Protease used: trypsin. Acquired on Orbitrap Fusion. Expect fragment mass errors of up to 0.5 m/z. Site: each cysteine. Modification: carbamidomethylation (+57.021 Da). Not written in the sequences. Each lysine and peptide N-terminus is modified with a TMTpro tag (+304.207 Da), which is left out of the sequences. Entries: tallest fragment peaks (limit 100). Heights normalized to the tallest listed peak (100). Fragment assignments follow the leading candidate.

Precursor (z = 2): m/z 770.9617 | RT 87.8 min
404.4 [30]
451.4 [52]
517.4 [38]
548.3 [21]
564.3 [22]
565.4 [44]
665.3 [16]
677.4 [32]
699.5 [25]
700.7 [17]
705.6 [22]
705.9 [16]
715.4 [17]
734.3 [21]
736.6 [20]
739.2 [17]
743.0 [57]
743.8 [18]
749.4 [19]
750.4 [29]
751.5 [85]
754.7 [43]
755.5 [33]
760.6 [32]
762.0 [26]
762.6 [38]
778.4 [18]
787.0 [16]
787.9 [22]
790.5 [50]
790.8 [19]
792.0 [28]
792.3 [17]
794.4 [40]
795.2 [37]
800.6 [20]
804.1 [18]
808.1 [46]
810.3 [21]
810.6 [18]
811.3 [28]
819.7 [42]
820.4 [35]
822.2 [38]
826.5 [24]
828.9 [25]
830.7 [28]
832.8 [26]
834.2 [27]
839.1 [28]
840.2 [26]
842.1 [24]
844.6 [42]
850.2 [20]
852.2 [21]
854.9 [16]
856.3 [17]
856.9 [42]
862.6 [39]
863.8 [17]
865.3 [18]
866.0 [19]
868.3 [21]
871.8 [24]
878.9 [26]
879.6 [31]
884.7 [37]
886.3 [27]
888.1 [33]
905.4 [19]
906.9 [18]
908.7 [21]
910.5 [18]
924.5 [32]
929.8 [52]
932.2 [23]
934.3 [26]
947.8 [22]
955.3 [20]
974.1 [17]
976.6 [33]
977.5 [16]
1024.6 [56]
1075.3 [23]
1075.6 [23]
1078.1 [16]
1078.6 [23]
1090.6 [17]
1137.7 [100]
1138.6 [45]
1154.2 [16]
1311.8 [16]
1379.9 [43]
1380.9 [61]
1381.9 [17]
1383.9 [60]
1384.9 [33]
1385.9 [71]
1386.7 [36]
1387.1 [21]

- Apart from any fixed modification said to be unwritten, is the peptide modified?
  No modifications to list.

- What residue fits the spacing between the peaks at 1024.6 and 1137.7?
  Gap 113.1: leucine or isoleucine (L/I), residue mass 113.1.

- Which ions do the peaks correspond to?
  451.4	y1
565.4	y2
751.5	y3
1024.6	y5
1137.7	y6
404.4	b1
517.4	b2
677.4	b3
790.5	b4
976.6	b5
1090.6	b6
762.0	precursor-H2O++
977.5	b5 13C
1138.6	y6 13C

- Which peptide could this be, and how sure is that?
  VLCIWNK
ID confidence: very high, 99%

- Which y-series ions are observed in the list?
  y1, y2, y3, y5 and y6.

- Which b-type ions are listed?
  b1, b2, b3, b4, b5 and b6.

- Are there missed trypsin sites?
  No missed sites.

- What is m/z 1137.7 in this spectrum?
  m/z 1137.7 is labelled y6, which refers to the last 6 residues (LCIWNK), charge 1+.